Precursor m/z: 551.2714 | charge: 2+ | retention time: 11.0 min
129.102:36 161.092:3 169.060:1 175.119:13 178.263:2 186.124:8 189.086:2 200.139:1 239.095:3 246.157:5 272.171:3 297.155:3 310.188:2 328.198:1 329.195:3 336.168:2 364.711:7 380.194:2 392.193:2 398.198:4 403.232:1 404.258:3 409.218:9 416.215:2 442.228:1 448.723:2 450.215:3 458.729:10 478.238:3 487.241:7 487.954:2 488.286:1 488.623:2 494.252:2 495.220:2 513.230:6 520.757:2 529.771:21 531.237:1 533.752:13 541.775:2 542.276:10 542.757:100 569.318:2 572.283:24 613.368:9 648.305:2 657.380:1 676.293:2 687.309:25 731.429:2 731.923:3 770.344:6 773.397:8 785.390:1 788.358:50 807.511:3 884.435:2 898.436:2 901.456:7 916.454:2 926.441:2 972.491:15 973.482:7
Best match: no peptide assigned

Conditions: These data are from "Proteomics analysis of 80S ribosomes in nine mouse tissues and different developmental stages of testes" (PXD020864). Organism(s): Mus musculus. The peptides result from digestion with trypsin. Instrument used: Orbitrap Fusion Lumos. Fragmentation used: HCD.